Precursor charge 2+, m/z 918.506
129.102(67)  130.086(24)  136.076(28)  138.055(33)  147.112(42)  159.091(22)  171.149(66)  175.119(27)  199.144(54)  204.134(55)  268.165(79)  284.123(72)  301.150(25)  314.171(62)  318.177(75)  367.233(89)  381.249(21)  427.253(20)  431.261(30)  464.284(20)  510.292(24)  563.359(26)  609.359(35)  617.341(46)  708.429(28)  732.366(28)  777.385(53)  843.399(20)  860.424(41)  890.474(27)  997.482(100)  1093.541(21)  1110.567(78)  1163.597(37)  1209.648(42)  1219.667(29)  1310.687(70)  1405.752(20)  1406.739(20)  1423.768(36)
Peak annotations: 147.112 (y1 +K); 204.134 (y2 +G); 318.177 (y3 +N); 431.261 (y4 +L); 617.341 (y5 +W); 732.366 (y6 +D); 860.424 (y7 +Q); 997.482 (y8 +H); 1110.567 (y9 +L); 1310.687 (y11 +TV); 1423.768 (y12 +L); 199.144 (b2 +VV); 314.171 (b3 +S[Formyl]); 1219.667 (b11); 1405.752 (b12 +W); 129.102 (y1-H2O); 130.086 (y1-NH3); 301.150 (y3-NH3); 843.399 (y7-NH3); 1093.541 (y9-NH3); 1406.739 (y12-NH3); 609.359 (b6-H2O); 708.429 (b7-H2O); 171.149 (a2); 427.253 (int. VS[Formyl]VL); 159.091 (imm(W))
Candidate peptides:
1. VVS[Formyl]VLTVLHQDWLNGK | probable
Modifications: formylation on S3
Formula: C84H134N22O24
Monoisotopic mass: 1834.9941 Da
Explained intensity: 66%
Bond coverage: 13 of 15
Observed mass: 1834.997 Da

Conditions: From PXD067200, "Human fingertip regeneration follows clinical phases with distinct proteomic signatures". The sample was obtained from Homo sapiens. Sample conditions: material: wound fluid; clinical group: fingertip amputation wound; treatment: silicone finger cap. Proteins were proteolysed with trypsin. The instrument in this experiment was Q Exactive HF.